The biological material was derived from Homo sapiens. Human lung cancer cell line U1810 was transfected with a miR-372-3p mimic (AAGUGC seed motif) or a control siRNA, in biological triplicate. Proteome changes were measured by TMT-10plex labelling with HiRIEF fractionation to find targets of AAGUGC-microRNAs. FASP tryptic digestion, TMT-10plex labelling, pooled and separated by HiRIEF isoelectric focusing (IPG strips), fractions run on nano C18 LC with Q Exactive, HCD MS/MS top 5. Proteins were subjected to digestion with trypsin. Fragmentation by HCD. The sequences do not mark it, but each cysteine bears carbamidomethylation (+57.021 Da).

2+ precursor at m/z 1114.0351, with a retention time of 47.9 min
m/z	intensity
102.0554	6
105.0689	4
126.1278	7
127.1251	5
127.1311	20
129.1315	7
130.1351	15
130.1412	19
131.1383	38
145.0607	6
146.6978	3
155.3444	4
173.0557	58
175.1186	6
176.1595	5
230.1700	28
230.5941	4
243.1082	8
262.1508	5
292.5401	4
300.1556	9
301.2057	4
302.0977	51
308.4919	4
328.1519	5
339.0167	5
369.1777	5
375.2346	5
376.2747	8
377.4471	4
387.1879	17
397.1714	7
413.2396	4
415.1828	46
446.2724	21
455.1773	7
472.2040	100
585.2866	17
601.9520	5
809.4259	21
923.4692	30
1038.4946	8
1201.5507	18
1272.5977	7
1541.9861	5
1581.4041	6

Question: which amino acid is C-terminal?
Arginine, i.e. R.

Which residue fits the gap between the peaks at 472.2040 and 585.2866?
The match is leucine or isoleucine (L/I): gap 113.0826, residue mass 113.0841.

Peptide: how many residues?
Its length is 19 residues.

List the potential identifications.
#1 (carb)-EELGLIEQAYDNPHEALSR - 99%

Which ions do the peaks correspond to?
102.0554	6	imm. E
105.0689	4	unknown
126.1278	7	unknown
127.1251	5	unknown
127.1311	20	unknown
129.1315	7	unknown
130.1351	15	unknown
130.1412	19	unknown
131.1383	38	unknown
145.0607	6	a1
146.6978	3	unknown
155.3444	4	unknown
173.0557	58	b1
175.1186	6	y1
176.1595	5	unknown
230.1700	28	unknown
230.5941	4	unknown
243.1082	8	unknown
262.1508	5	y2
292.5401	4	unknown
300.1556	9	internal ELG
301.2057	4	unknown
302.0977	51	b2
308.4919	4	unknown
328.1519	5	unknown
339.0167	5	unknown
369.1777	5	unknown
375.2346	5	y3
376.2747	8	unknown
377.4471	4	unknown
387.1879	17	a3
397.1714	7	b3-H2O
413.2396	4	internal ELGL
415.1828	46	b3
446.2724	21	y4
455.1773	7	unknown
472.2040	100	b4
585.2866	17	b5
601.9520	5	unknown
809.4259	21	y7
923.4692	30	y8
1038.4946	8	y9
1201.5507	18	y10
1272.5977	7	y11
1541.9861	5	unknown
1581.4041	6	unknown

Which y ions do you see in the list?
y1, y2, y3, y4, y7, y8, y9, y10 and y11.

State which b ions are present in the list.
b1, b2, b3, b4 and b5.